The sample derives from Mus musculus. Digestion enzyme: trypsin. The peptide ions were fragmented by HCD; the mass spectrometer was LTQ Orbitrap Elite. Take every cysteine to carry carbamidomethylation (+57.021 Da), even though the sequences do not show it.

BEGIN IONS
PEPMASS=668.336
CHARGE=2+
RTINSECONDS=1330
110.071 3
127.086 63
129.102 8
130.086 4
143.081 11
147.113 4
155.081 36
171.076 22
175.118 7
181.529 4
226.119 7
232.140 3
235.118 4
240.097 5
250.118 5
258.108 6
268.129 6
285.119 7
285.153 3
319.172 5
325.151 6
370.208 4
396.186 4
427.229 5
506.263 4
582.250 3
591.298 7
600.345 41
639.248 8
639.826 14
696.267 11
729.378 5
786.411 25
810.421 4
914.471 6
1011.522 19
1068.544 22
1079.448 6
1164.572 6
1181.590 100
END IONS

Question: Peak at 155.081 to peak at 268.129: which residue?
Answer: The match is proline (P) with oxidation: gap 113.048, residue mass 113.048.

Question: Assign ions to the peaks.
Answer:
1181.590 y12
127.086 a2
600.345 y6
155.081 b2
786.411 y8
1068.544 y11
171.076 int(P(+15.99)G)
1011.522 y10
639.826 y13++
143.081 int(P(+15.99)G-CO)
226.119 int(PQ)
591.298 y12++
175.118 y1
325.151 b4
1164.572 y12-NH3
268.129 b3
914.471 y9
250.118 b3-H2O
319.172 y3
506.263 y10++
396.186 int(P(+15.99)GPQ)
232.140 y2
582.250 int(P(+15.99)GPQGE)

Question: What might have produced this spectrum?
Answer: GPP(+15.99)GPQGEPALSGR
How sure: 0.90
Competing matches: nothing close

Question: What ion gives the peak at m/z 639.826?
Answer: That's y13++ at m/z 639.826, in other words the last 13 residues (PPGPQGEPALSGR), charge 2+.

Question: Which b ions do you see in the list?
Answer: b2, b3 and b4.

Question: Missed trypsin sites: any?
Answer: No missed sites.

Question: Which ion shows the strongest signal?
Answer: m/z 1181.590 is identified as y12, representing the last 12 residues (PGPQGEPALSGR), charge 1+.